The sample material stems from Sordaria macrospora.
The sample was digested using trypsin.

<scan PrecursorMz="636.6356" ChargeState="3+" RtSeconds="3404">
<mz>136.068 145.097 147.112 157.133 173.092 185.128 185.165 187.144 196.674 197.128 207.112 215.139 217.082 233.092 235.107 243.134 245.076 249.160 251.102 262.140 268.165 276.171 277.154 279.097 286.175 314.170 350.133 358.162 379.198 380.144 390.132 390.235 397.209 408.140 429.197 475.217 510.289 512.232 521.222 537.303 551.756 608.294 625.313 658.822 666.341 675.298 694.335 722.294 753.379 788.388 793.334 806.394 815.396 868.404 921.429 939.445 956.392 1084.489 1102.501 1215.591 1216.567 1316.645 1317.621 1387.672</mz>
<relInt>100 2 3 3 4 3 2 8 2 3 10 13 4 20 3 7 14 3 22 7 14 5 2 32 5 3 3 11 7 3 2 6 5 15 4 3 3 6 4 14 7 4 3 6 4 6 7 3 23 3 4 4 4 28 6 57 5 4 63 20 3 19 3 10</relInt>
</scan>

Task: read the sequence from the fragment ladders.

Converting the precursor at m/z 636.6356 (3+) to neutral mass gives 1906.885 Da.

Reading the y ions from the C-terminus, with water plus a proton (19.018) as the start:
y1 147.112: +128.094 = K
y2 262.140: +115.028 = D
y3 390.235: +128.095 = K
y4 537.303: +147.068 = F
y5 666.341: +129.038 = E
y6 753.379: +87.038 = S
y7 868.404: +115.025 = a mass that would fit D
y8 939.445: +71.041 = A
y9 1102.501: +163.056 = Y
y10 1215.591: +113.090 = L/I
y11 1316.645: +101.054 = T
y12 1387.672: +71.027 = A
From: last y ion; to: whole peptide (MH+); difference: 520.22 = a stretch that the mass alone does not identify

With a proton (1.007) as the starting point, the b ladder from the N-terminus reads:
b2 279.097: +278.090 = tentatively D + Y, or F + M, or M + M(+15.99), order unknown
b3 408.140: +129.043 = E
b4 521.222: +113.082 = L/I
b ion 806.394: +285.172 = a stretch that the mass alone does not identify

These singly charged ions give only part of the sequence: {278.090}ELATLYA{115.025}SEFKDK. L stands for leucine or isoleucine, which have the same mass.

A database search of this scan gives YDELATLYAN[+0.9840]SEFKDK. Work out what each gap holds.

278.090 Da is YD, whose residues add up to 278.090.
115.025 Da is N[+0.9840], whose residues add up to 115.027.
Calculated mass 1906.884 Da; observed 1906.885 Da.

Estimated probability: 99%
Peak labels:
147.112	y1
262.140	y2
390.235	y3
537.303	y4
666.341	y5
753.379	y6
868.404	y7
939.445	y8
1102.501	y9
551.756	y9^2
1215.591	y10
608.294	y10^2
1316.645	y11
658.822	y11^2
1387.672	y12
694.335	y12^2
815.396	y14^2
279.097	b2
408.140	b3
521.222	b4
806.394	b7
921.429	y8-H2O
1084.489	y9-H2O
390.132	b3-H2O
675.298	b6-H2O
788.388	b7-H2O
251.102	a2
380.144	a3
145.097	internal-AT-CO
157.133	internal-LA-CO
173.092	internal-AT
185.128	internal-LA
187.144	internal-TL-CO
197.128	internal-TL-H2O
207.112	internal-YA-CO
215.139	internal-TL
217.082	internal-SE
235.107	internal-YA
243.134	internal-EL
245.076	internal-DE
249.160	internal-LY-CO
268.165	internal-LAT-H2O
276.171	internal-FK
277.154	internal-LY
286.175	internal-LAT
314.170	internal-ELA
350.133	internal-YAN[+0.9840]
358.162	internal-DEL
429.197	internal-DELA